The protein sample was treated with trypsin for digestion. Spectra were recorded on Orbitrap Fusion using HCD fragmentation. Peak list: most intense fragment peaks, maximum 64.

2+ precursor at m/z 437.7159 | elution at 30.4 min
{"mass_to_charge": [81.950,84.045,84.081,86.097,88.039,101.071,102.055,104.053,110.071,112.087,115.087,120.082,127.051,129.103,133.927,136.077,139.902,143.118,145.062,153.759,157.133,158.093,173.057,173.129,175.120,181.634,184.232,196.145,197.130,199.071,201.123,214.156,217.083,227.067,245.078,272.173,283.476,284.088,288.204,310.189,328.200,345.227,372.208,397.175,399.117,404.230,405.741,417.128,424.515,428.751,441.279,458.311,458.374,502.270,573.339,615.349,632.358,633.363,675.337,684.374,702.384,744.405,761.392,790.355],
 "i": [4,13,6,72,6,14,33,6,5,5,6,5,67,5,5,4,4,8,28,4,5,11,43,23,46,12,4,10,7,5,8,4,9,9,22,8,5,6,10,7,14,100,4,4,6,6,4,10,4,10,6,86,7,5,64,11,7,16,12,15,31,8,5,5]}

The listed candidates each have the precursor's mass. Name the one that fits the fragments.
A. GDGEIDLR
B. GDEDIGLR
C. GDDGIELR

Select B (GDEDIGLR). Looking at matched b and y ions, we get 4 for A, 8 for B and 4 for C.

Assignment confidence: 99%
Assignments: E-H2O immonium = 84.045, L/I immonium = 86.097, D immonium = 88.039, E immonium = 102.055, R-NH3 immonium = 112.087, a2 = 145.062, y1-NH3 = 158.093, b2 = 173.057, y1 = 175.120, int. DE-CO = 217.083, int. DE-H2O = 227.067, int. DE = 245.078, b3-H2O = 284.088, y2 = 288.204, y3-NH3 = 328.200, y3 = 345.227, b4-H2O = 399.117, b4 = 417.128, y4 = 458.311, y5 = 573.339, y6-H2O = 684.374, y6 = 702.384